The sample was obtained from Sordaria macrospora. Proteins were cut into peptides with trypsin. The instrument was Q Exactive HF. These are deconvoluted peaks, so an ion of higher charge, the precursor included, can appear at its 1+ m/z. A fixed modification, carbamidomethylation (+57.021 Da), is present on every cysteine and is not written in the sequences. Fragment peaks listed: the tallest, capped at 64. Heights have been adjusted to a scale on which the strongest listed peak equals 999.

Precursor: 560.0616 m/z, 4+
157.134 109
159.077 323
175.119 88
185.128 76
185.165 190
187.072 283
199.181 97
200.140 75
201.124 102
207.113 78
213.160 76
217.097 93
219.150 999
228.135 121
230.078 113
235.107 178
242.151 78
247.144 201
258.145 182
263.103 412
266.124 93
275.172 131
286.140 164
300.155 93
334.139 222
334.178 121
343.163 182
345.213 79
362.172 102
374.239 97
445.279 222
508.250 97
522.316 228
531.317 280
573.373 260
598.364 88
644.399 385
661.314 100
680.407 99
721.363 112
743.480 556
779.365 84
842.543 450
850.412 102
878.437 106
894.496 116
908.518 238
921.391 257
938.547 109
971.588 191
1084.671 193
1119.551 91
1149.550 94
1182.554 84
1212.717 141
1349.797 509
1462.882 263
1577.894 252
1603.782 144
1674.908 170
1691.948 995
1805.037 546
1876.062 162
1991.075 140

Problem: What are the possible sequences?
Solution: VFDALNDIHQLEVGIKAVQK
Match confidence: 99%
Could also be: none in contention

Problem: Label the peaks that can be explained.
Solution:
internal AL-CO: 157.134
internal DA-CO: 159.077
internal AL: 185.128
internal DA: 187.072
internal KA: 200.140
a2: 219.150
internal LN: 228.135
internal ND: 230.078
internal FD-CO: 235.107
internal QL: 242.151
b2: 247.144
y2-NH3: 258.145
internal FD: 263.103
internal HQ: 266.124
y2: 275.172
internal EVG: 286.140
internal DAL: 300.155
internal FDA: 334.139
a3: 334.178
internal LND: 343.163
b3: 362.172
y3: 374.239
y4: 445.279
internal HQLE: 508.250
y5: 573.373
y11-NH3²⁺: 598.364
y7: 743.480
y8: 842.543
y16-NH3²⁺: 894.496
y17²⁺: 938.547
y9: 971.588
y10: 1084.671
y11: 1212.717
y12: 1349.797
y13: 1462.882
y14: 1577.894
y15-NH3: 1674.908
y15: 1691.948
y16: 1805.037
y17: 1876.062
y18: 1991.075

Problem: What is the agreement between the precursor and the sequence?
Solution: From the calculated m/z, 560.0627, an error of -1.9 ppm follows.

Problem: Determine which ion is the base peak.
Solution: The peak at m/z 219.150 is the ion a2, which here means the first 2 residues (VF), charge 1+, minus CO.